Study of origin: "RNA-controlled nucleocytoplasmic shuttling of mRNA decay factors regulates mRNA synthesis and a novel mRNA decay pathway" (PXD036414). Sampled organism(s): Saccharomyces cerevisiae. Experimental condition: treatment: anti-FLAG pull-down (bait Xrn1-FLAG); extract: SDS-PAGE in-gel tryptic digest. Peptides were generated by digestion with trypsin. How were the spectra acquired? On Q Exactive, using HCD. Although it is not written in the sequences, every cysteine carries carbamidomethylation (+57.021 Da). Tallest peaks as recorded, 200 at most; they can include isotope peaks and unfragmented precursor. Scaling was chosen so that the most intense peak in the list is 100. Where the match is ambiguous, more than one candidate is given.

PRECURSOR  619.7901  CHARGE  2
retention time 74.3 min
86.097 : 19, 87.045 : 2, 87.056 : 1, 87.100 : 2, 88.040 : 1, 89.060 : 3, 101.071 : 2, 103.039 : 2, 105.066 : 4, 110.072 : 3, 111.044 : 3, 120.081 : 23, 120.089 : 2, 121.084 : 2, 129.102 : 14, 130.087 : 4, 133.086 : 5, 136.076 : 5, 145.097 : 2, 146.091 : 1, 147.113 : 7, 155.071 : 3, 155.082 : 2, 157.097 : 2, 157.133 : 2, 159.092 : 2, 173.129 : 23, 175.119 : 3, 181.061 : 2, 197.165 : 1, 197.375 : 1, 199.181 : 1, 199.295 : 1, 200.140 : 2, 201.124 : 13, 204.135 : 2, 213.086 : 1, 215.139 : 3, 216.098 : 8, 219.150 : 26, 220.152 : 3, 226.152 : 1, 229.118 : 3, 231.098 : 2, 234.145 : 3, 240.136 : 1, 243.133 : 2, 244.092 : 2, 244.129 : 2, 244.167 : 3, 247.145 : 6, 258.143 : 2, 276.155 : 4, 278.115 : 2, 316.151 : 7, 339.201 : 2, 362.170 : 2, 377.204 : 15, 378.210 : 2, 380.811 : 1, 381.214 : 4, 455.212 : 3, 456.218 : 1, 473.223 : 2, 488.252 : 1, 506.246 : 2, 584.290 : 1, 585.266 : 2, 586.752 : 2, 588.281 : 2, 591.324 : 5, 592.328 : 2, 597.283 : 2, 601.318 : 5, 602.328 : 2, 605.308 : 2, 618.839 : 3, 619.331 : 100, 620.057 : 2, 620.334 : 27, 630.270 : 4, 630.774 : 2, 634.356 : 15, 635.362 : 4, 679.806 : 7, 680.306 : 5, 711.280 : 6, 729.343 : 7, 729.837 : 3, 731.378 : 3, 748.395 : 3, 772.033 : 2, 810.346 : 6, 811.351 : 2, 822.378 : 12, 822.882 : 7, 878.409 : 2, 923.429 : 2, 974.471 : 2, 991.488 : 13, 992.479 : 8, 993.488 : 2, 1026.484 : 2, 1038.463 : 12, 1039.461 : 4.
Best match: TVDLVMSCGEK (99%)
Modifications: only the fixed ones | Precursor error: -2.1 ppm | Backbone bonds with an ion: 6 of 10 | Protein: Aspartokinase (HOM3, P10869) | Position in protein: 138-148 | Protein's organism: Saccharomyces cerevisiae | Order not fixed by the main ion series: T1-V2, M6-G9
Matched peaks: 147.113 y1 | 276.155 y2 | 711.280 y6 | 810.346 y7 | 923.429 y8 | 1038.463 y9 | 201.124 b2 | 316.151 b3 | 129.102 y1-H2O | 130.087 y1-NH3 | 258.143 y2-H2O | 173.129 a2 | 86.097 Imm-L/I | 88.040 Imm-D | 87.100 Imm-L/I 13C | 811.351 y7 13C | 1039.461 y9 13C